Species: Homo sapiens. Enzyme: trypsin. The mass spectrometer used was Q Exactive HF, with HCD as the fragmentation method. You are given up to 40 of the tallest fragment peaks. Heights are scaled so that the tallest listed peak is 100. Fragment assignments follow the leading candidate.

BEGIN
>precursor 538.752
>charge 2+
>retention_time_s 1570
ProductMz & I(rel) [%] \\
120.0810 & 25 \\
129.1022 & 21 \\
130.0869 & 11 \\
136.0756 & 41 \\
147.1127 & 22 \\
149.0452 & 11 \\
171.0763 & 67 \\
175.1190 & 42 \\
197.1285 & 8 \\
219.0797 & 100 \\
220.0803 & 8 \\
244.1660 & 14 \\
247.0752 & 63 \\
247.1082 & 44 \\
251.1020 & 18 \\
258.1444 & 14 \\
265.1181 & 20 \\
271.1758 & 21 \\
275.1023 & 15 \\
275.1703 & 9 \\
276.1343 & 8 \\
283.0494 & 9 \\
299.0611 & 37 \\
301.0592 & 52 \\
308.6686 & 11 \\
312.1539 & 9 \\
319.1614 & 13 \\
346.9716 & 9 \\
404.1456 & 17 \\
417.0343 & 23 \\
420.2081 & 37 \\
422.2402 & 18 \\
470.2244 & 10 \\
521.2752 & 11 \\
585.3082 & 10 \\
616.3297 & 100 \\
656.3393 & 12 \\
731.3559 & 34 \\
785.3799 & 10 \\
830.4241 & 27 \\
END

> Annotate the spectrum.
147.1127 [y1], 319.1614 [y3], 420.2081 [y4], 616.3297 [y6], 308.6686 [y6^2], 731.3559 [y7], 830.4241 [y8], 247.0752 [b2], 129.1022 [y1-H2O], 130.0869 [y1-NH3], 219.0797 [a2], 197.1285 [int PV], 258.1444 [int VTG], 312.1539 [int VDP], 470.2244 [int PVTGD]

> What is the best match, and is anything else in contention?
* DMVDPVTGDK | firm, 99%

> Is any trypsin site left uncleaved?
Zero missed sites.

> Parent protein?
Nitric oxide synthase-interacting protein (NOSIP, Q9Y314), residues 258 to 267.

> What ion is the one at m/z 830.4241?
Peak m/z 830.4241 -> y8: the last 8 residues (VDPVTGDK), charge 1+.